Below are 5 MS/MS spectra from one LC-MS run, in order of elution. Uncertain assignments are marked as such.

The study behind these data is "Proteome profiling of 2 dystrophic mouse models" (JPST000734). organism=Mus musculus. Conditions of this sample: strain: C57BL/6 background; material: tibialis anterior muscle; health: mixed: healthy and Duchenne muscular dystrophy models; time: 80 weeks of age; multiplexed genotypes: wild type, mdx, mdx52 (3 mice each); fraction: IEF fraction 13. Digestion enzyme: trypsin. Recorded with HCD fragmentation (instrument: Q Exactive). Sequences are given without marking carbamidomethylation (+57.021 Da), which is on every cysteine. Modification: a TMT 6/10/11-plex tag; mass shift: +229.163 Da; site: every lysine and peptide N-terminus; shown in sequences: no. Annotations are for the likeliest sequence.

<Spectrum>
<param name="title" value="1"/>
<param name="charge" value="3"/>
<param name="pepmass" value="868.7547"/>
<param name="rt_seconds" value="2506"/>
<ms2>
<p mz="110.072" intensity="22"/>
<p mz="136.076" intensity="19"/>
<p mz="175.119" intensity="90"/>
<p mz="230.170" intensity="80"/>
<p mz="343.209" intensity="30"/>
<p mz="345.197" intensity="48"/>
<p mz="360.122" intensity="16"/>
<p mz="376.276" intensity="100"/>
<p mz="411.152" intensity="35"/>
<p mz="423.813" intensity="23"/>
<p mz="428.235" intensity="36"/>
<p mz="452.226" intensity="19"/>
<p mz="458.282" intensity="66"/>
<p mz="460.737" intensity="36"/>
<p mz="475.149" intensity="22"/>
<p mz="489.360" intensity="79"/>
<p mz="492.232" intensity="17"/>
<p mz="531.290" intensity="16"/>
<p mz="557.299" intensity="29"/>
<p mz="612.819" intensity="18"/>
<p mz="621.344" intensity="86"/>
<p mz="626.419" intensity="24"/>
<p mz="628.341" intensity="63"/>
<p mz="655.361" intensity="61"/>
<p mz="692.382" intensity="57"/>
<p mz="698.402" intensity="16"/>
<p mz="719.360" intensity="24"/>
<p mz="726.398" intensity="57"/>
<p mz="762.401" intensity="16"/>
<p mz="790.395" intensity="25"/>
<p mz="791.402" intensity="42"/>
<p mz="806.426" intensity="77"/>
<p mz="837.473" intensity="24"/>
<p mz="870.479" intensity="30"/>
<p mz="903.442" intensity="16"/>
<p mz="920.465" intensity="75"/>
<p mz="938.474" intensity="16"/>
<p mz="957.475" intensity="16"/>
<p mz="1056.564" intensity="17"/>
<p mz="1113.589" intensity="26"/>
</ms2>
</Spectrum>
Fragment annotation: 345.197 [b1], 458.282 [b2], 621.344 [b3], 692.382 [b4], 806.426 [b5], 920.465 [b6], 903.442 [b6-NH3], 136.076 [immonium Y], 230.170 [intact tag]
Proposed peptides:
* DLYANNVLSGGTTMYP[+15.9949]GIADRM, probability 45%
* DLYANNVLSGGTTM[+15.9949]YPGIADRM, probability 30%
* something else, probability 25%
These differ only in where the modification sits.
Observed mass: 2603.242 Da

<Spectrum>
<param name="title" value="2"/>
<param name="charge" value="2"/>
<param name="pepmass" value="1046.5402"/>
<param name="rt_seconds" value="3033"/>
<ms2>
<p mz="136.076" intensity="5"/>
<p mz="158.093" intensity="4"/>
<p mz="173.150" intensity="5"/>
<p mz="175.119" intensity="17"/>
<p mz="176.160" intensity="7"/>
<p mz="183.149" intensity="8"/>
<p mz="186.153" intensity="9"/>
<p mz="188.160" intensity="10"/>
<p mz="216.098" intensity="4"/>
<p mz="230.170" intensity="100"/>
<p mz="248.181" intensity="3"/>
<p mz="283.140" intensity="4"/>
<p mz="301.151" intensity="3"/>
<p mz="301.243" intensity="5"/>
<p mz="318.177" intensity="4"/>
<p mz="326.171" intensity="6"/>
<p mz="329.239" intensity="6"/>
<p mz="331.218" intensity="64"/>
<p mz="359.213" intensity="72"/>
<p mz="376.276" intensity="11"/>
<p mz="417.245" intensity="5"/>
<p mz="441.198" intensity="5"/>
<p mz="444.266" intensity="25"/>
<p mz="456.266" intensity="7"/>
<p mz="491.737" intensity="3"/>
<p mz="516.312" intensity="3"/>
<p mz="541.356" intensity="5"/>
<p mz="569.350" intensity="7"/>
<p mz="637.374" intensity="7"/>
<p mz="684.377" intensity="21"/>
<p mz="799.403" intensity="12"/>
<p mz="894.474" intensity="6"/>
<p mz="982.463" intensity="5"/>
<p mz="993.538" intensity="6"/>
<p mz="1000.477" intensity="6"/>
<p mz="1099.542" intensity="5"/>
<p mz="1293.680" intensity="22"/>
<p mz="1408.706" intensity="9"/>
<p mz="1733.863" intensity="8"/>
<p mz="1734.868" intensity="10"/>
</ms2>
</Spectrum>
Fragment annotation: 175.119 [y1], 318.177 [y2], 417.245 [y3], 516.312 [y4], 894.474 [y7], 993.538 [y8], 1293.680 [y12], 1408.706 [y13], 1733.863 [y16], 359.213 [b1], 456.266 [b2], 569.350 [b3], 684.377 [b4], 799.403 [b5], 1000.477 [b8], 1099.542 [b9], 158.093 [y1-NH3], 301.151 [y2-NH3], 982.463 [b8-H2O], 331.218 [a1], 541.356 [a3], 216.098 [int TN], 326.171 [int PLD], 441.198 [int PLDD], 136.076 [immonium Y], 230.170 [intact tag], 1734.868 [y16 iso1]
Proposed peptides:
* EPLDDGGSVVTNYVVE[+14.0157]R, probability 90%
PTMs: methylation on E16; Mass error: -1.4 ppm; Share of listed intensity explained: 80%; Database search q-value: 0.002; Protein: Titin (Ttn, A2ASS6); Observed mass: 2091.066 Da

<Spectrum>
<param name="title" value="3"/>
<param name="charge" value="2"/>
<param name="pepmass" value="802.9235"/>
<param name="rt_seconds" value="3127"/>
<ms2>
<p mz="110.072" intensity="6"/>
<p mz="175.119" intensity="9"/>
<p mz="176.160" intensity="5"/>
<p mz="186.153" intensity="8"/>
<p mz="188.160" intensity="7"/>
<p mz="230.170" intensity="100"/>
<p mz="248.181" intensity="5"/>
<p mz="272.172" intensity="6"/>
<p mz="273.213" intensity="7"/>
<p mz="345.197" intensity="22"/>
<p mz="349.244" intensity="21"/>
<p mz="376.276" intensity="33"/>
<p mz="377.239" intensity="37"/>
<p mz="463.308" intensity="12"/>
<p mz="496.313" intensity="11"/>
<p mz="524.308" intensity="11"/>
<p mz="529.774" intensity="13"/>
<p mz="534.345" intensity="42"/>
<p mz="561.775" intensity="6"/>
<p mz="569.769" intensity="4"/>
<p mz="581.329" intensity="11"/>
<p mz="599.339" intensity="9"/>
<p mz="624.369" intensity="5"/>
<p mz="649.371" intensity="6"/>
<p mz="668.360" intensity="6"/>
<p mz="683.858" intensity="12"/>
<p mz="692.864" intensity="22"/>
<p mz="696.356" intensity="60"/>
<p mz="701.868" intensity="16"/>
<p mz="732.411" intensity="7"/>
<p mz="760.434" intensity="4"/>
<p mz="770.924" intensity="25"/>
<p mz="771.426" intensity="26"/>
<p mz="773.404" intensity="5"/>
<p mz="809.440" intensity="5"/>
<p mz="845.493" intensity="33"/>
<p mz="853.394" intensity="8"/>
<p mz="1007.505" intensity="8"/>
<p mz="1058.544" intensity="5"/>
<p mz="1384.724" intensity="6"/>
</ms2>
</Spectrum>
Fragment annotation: 376.276 [y1], 463.308 [y2], 534.345 [y3], 649.371 [y4], 377.239 [b1], 524.308 [b2], 581.329 [b3], 696.356 [b4], 809.440 [b5], 732.411 [y5-CH4SO], 845.493 [y6-CH4SO], 1007.505 [b7-CH4SO], 349.244 [a1], 496.313 [a2], 668.360 [a4], 770.924 [p-CH4SO²⁺], 230.170 [intact tag], 771.426 [p-CH4SO²⁺ iso1]
Proposed peptides:
* FFGN[+0.9840]LM[+15.9949]DASK, probability 99%
PTMs: deamidation on N4 and oxidation on M6; Mass error: +0.2 ppm; Share of listed intensity explained: 70%; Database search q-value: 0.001; Protein: Phosphoglucomutase-1 (Pgm1, Q9D0F9); Observed mass: 1603.832 Da

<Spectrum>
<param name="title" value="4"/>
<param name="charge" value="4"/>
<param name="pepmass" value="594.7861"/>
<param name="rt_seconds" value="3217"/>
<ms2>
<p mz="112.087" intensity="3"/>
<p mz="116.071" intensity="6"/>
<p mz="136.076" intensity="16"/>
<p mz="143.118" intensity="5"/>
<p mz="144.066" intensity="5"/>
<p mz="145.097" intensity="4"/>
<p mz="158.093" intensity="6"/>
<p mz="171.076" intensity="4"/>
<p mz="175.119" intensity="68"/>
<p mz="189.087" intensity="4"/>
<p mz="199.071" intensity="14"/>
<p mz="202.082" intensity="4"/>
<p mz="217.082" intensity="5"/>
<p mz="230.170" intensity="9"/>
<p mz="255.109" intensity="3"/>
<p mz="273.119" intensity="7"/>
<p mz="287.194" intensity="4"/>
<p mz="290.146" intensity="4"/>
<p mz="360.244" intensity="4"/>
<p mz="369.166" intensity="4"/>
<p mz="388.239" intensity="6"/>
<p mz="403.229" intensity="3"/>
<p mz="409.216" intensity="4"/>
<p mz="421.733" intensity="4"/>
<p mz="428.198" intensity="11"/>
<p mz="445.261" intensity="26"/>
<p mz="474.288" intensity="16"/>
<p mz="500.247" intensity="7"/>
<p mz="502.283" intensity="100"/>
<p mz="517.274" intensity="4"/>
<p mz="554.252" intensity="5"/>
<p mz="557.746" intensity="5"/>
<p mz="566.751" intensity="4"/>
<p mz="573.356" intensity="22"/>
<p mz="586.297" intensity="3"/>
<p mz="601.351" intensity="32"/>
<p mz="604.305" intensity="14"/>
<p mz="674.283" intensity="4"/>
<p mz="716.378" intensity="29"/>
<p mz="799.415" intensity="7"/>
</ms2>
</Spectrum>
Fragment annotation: 175.119 [y1], 290.146 [y2], 403.229 [y3], 517.274 [y4], 604.305 [y5], 287.194 [b1], 388.239 [b2], 445.261 [b3], 502.283 [b4], 601.351 [b5], 716.378 [b6], 158.093 [y1-NH3], 273.119 [y2-NH3], 500.247 [y4-NH3], 586.297 [y5-H2O], 799.415 [b7-H2O], 360.244 [a2], 474.288 [a4], 573.356 [a5], 189.087 [int DT-CO], 199.071 [int DT-H2O], 202.082 [int SN], 217.082 [int DT], 112.087 [immonium R-NH3], 136.076 [immonium Y], 230.170 [intact tag]
Proposed peptides:
* GTGGVDTAAVADVYDISNIDR with a calcium ion in place of two protons (+37.947 Da) (unlocalised), probability 90%
Protein: Creatine kinase S-type, mitochondrial (Ckmt2, Q6P8J7); Observed mass: 2375.115 Da

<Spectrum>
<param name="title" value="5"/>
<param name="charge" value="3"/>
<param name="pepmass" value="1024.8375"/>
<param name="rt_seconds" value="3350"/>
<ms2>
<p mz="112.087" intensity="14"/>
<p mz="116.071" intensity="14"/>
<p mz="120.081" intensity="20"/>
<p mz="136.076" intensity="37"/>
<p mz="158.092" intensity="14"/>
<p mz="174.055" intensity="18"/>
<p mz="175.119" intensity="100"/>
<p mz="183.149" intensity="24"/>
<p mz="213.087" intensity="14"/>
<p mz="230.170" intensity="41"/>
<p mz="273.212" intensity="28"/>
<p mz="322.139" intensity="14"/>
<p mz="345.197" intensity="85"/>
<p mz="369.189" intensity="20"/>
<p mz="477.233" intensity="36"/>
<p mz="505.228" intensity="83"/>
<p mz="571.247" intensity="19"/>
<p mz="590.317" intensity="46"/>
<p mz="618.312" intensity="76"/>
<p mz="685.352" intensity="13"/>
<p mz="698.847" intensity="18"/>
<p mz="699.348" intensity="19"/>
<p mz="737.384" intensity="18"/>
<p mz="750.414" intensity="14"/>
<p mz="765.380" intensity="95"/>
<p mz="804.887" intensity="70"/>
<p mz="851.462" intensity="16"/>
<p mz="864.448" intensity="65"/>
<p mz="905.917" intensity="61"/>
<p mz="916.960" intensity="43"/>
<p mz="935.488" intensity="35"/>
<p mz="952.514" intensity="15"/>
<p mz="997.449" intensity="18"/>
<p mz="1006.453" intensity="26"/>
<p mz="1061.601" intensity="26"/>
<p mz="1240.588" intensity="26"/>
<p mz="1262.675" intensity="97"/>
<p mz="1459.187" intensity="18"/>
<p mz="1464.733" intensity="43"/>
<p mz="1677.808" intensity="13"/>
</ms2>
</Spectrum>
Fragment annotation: 175.119 [y1], 750.414 [y6], 851.462 [y7], 1061.601 [y9], 1262.675 [y12], 1464.733 [y14], 916.960 [y17²⁺], 345.197 [b1], 505.228 [b2], 618.312 [b3], 765.380 [b4], 864.448 [b5], 935.488 [b6], 1240.588 [b8], 698.847 [b9²⁺], 804.887 [b11²⁺], 905.917 [b13²⁺], 1006.453 [b16²⁺], 158.092 [y1-NH3], 997.449 [b16-H2O²⁺], 477.233 [a2], 590.317 [a3], 737.384 [a4], 213.087 [int PD], 322.139 [int TGY], 369.189 [int DRP], 112.087 [immonium R-NH3], 120.081 [immonium F], 136.076 [immonium Y], 230.170 [intact tag], 699.348 [b9²⁺ iso1]
Proposed peptides:
* DCIFVAW[+3.9949]DRPDSDGGSPITGYLIER, probability 90%
PTMs: oxidation to kynurenine on W7; Mass error: +1.5 ppm; Share of listed intensity explained: 89%; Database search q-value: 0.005; Protein: Titin (Ttn, A2ASS6); Observed mass: 3071.491 Da